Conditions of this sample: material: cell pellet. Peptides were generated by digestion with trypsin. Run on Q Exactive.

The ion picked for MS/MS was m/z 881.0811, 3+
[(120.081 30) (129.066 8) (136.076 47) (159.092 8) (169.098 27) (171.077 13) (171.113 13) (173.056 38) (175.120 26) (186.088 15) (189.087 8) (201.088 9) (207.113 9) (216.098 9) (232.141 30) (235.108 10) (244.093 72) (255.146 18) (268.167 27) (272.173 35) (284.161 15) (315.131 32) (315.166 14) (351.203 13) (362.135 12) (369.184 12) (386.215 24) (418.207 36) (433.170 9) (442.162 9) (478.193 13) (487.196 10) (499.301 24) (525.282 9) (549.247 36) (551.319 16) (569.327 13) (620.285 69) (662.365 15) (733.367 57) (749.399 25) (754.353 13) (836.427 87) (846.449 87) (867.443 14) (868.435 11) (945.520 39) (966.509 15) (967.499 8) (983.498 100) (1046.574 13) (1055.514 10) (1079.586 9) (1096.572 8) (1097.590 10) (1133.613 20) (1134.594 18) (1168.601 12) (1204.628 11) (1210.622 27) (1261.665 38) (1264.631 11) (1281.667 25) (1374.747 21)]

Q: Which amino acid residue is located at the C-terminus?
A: Arginine, symbol R.

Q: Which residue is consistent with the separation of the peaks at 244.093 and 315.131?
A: Delta = 71.038; match: alanine (A) (residue mass 71.037).

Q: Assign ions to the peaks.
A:
175.120,y1 +R
272.173,y2 +P
386.215,y3 +N
499.301,y4 +I
662.365,y5 +Y
749.399,y6 +S
836.427,y7 +S
983.498,y8 +F
1096.572,y9 +L
1210.622,y10 +N
1281.667,y11 +A
173.056,b2 +DG
244.093,b3 +A
315.131,b4 +A
478.193,b5 +Y
255.146,y2-NH3
1264.631,y11-NH3
216.098,a3
129.066,int(GA)
171.113,int(AV)
186.088,int(AN)
201.088,int(AE)
207.113,int(AY-CO)
235.108,int(AY)
442.162,int(YYD)
120.081,F immonium
136.076,Y immonium

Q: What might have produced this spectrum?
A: {"DGAAYYDFSAEAVANLFSSYINPR": "confident"}
Another precursor seems to contribute: TSLPAVWAGGDIVLGASTVILAMGEGR/3 at m/z 881.14, with b2 189.087, y2 232.141, y4 418.207, y5 549.247, b6 569.327, y6 620.285, y7 733.367, y8 846.449, y9 945.520, y10 1046.574, b11 1055.514, b12 1168.601, y13 1261.665, y14 1374.747